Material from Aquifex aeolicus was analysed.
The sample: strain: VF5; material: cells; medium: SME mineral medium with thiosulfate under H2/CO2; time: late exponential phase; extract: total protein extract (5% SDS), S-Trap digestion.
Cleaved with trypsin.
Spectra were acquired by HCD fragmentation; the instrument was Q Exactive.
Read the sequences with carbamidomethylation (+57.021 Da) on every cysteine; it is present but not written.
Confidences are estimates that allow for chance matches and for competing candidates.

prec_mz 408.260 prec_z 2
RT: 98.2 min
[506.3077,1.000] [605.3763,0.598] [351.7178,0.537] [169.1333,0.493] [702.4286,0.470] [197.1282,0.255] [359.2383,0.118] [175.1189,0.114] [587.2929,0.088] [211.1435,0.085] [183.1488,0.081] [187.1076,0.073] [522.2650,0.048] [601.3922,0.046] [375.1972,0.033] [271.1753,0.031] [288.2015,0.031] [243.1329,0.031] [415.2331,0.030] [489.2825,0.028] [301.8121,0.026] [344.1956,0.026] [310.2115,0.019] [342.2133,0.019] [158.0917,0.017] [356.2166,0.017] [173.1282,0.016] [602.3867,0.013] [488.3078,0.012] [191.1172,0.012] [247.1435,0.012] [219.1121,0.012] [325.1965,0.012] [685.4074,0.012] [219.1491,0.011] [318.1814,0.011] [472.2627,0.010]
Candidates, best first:
1) IPVFAIR (very strong, 99%)
Modified residues: none; Molecular formula: C40H66N10O8; Monoisotopic mass: 814.5065 Da; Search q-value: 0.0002; Protein match: Adenosylhomocysteinase (ahcY, O67240); Residues: 94-100; Observed mass: 814.505 Da; Peptide ends: one end was not made by the enzyme
Peak identities:
[506.3077,1.000] [y4] [605.3763,0.598] [y5] [351.7178,0.537] [y6(2+)] [169.1333,0.493] [internal PV-CO] [702.4286,0.470] [y6] [197.1282,0.255] [internal PV] [359.2383,0.118] [y3] [175.1189,0.114] [y1] [587.2929,0.088] [n/a] [211.1435,0.085] [b2] [183.1488,0.081] [a2] [187.1076,0.073] [n/a] [522.2650,0.048] [n/a] [601.3922,0.046] [n/a] [375.1972,0.033] [n/a] [271.1753,0.031] [y2-NH3] [288.2015,0.031] [y2] [243.1329,0.031] [n/a] [415.2331,0.030] [internal PVFA] [489.2825,0.028] [y4-NH3] [301.8121,0.026] [n/a] [344.1956,0.026] [internal PVF] [310.2115,0.019] [b3] [342.2133,0.019] [y3-NH3] [158.0917,0.017] [y1-NH3] [356.2166,0.017] [n/a] [173.1282,0.016] [n/a] [602.3867,0.013] [n/a] [488.3078,0.012] [n/a] [191.1172,0.012] [internal FA-CO] [247.1435,0.012] [internal VF] [219.1121,0.012] [internal FA] [325.1965,0.012] [n/a] [685.4074,0.012] [y6-NH3] [219.1491,0.011] [internal VF-CO] [318.1814,0.011] [internal VFA] [472.2627,0.010] [n/a]